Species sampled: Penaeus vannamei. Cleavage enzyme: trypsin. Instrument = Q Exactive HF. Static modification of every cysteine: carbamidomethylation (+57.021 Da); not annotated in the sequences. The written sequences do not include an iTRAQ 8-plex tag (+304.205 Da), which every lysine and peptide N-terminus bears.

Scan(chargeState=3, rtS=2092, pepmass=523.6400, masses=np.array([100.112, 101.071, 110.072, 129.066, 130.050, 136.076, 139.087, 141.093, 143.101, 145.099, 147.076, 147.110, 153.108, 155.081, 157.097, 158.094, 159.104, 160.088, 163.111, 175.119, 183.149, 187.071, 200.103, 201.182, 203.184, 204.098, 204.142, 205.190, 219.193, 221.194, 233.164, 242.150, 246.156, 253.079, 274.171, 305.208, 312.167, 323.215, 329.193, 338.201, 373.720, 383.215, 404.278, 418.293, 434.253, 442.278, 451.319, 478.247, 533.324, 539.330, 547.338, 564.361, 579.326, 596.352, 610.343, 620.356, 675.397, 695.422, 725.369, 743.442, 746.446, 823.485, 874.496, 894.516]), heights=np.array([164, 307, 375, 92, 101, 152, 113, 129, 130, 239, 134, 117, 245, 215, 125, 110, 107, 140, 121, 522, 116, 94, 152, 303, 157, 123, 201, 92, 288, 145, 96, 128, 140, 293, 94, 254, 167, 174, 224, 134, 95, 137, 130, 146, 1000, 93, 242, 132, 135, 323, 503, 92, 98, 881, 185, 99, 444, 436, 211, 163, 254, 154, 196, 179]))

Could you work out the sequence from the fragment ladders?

Precursor at m/z 523.6400 and 3+, hence neutral mass 1567.898 Da.

y series, read from the C-terminus, beginning at water plus a proton (19.018):
y1 175.119: +156.101 = R
y3 329.193: +154.074 = a gap (could be G + P, in either order)
y4 442.278: +113.085 = L/I
y5 539.330: +97.052 = P
y6 596.352: +57.022 = G
y7 695.422: +99.070 = V
y8 823.485: +128.063 = Q
y9 894.516: +71.031 = A
Delta (MH+ - last y): 674.39 = a stretch that the mass alone does not identify

b ions read from the N-terminal end; the starting point is a proton (1.007):
b1 434.253: +433.246 = E with the terminal +304.21
b2 547.338: +113.085 = L/I
b3 675.397: +128.059 = Q
b5 874.496: +199.099 = a gap (could be A + Q, in either order)

So far the sequence reads ELQAQVGPL[154.074]R, with masses in place of the unread parts. Read L as L or I.

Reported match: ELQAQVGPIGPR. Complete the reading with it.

154.074 Da is GP, whose residues add up to 154.074.
Total: 1567.899 Da calculated, 1567.898 Da from the precursor.

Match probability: 99%
Fragment annotation:
- 101.071: Imm-Q
- 155.081: int. GP
- 157.097: int. VG
- 158.094: y1-NH3
- 175.119: y1
- 200.103: int. QA
- 242.150: int. LQ
- 312.167: y3-NH3
- 329.193: y3
- 434.253: b1
- 442.278: y4
- 539.330: y5
- 547.338: b2
- 579.326: y6-NH3
- 596.352: y6
- 675.397: b3
- 695.422: y7
- 823.485: y8
- 874.496: b5
- 894.516: y9